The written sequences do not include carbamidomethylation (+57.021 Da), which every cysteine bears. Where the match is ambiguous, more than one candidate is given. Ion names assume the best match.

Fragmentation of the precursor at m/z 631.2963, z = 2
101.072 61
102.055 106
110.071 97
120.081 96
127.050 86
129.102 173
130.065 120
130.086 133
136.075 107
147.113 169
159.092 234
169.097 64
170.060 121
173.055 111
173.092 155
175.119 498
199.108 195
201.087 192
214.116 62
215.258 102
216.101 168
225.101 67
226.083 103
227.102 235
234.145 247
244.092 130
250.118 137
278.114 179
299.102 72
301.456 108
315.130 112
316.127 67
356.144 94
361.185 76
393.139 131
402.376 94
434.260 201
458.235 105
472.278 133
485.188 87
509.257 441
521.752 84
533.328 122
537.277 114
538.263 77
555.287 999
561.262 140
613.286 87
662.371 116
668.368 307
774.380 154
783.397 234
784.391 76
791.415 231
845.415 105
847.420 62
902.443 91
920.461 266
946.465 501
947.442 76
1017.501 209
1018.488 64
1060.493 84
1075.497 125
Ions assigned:
946.465: y9
175.119: y1
159.092: immonium W
774.380: y7
561.262: y5
1075.497: y10
102.055: immonium E
845.415: y8
538.263: y10++
361.185: y3
316.127: b2
Shortlist: {"WETANVAEGER": "95%"}
PTMs: none | Chemical formula: C53H80N16O20 | Monoisotopic mass: 1260.5735 Da | Error: +3.6 ppm | Explained intensity: 20% | Backbone bonds with an ion: 7 of 10 | Stretches of unproven order: N5-V6, A7-E8, G9-E10

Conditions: Material from Sus scrofa domesticus was analysed. Proteins were cut into peptides with trypsin. Run on Q Exactive HF, fragmented with HCD.